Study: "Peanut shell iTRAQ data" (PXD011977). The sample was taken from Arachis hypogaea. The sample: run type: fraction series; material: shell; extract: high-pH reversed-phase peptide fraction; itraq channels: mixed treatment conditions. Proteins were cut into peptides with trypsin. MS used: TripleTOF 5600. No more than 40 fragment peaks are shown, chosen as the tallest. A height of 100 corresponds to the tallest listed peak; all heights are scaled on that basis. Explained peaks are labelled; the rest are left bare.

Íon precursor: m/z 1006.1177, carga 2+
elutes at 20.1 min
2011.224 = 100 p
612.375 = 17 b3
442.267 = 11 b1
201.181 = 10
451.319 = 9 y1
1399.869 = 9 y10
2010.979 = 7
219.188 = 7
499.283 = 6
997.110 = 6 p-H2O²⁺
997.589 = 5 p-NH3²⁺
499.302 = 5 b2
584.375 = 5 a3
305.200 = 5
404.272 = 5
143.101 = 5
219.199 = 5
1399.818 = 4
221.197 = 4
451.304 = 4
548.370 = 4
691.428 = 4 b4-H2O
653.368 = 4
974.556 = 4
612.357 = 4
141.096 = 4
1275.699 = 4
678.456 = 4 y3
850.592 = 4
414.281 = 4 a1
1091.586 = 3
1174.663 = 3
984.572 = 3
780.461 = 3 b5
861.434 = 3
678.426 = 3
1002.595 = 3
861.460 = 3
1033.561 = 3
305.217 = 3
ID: [+304.2054]-HGLPANIVVQLNK[+304.2054]
Estimated confidence: confident, 99%
Next best: none
Modified residues: an iTRAQ 8-plex tag on the N-terminus and an iTRAQ 8-plex tag on K13; Elemental formula: C77[13C]14H155N25[15N]2O23; Monoisotopic mass: 2010.2200 Da; Error: +0.4 ppm; Backbone bonds with an ion: 6 of 12; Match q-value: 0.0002; Order taken from the database: P4-A5, N6-Q10, L11-N12